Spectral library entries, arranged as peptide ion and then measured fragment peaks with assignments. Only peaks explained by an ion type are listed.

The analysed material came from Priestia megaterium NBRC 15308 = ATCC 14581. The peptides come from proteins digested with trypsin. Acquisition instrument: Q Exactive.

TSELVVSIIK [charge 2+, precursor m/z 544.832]
84.045   17 [imm E-H2O]
84.081   50 [imm K-NH3]
86.097   100 [imm L/I]
102.055   31 [imm E]
129.102   38 [y(1)-H2O]
130.086   29 [y(1)-NH3]
147.113   30 [y(1)]
161.092   53 [a(2)]
171.076   40 [b(2)-H2O]
189.087   27 [b(2)]
260.197   12 [y(2)]
300.120   22 [b(3)-H2O]
318.130   8 [b(3)]
460.312   11 [y(4)]
559.383   14 [y(5)]
658.443   5 [y(6)]
Conf.: high

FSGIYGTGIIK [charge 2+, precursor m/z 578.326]
84.081   10 [imm K-NH3]
86.097   25 [imm L/I]
120.081   100 [imm F]
129.102   9 [y(1)-H2O]
130.086   6 [y(1)-NH3]
136.076   12 [imm Y]
143.118   18 [int(GI-CO)]
145.061   1 [int(SG)]
147.113   8 [y(1)]
171.113   1 [int(GI)]
207.113   28 [a(2)]
217.097   15 [b(2)-H2O]
235.107   11 [b(2)]
242.185   2 [y(2)-H2O]
260.196   6 [y(2)]
274.118   29 [b(3)-H2O]
292.129   7 [b(3)]
329.181   3 [int(GTGI)]
430.301   2 [y(4)]
588.371   7 [y(6)]
751.433   10 [y(7)]
921.543   1 [y(9)]
Conf.: high

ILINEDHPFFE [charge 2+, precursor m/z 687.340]
102.055   2 [imm E]
110.071   10 [imm H]
120.081   23 [imm F]
130.050   5 [y(1)-H2O]
148.060   9 [y(1)]
199.180   100 [a(2)]
217.133   12 [int(PF-CO)]
225.097   3 [int(DH-CO)]
227.175   42 [b(2)]
228.134   12 [int(IN)]
235.119   4 [int(HP)]
244.093   2 [int(NE)]
245.128   12 [int(PF)]
253.093   4 [int(DH)]
295.128   12 [y(2)]
364.126   2 [int(EDH-H2O)]
382.135   2 [int(EDH)]
392.196   3 [int(PFF)]
496.179   6 [int(NEDH)]
539.251   9 [y(4)]
658.297   4 [y(5)-H2O]
1034.412   4 [y(8)]
1147.500   3 [y(9)]
Conf.: high

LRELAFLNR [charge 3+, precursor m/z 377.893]
84.045   3 [imm E-H2O]
86.097   85 [imm L/I]
102.055   3 [imm E]
112.087   3 [imm R-NH3]
120.081   100 [imm F]
158.092   2 [y(1)-NH3]
175.119   19 [y(1)]
215.140   10 [int(EL-CO)]
228.134   3 [int(LN)]
243.132   2 [int(EL)]
253.166   8 [b(2)-NH3]
270.192   5 [b(2)]
272.134   15 [y(2)-NH3]
289.161   23 [y(2)]
371.240   7 [a(3)]
385.220   2 [y(3)-NH3]
399.233   10 [b(3)]
402.245   33 [y(3)]
484.324   6 [a(4)]
512.318   10 [b(4)]
549.312   11 [y(4)]
555.361   10 [a(5)]
583.357   8 [b(5)]
Conf.: high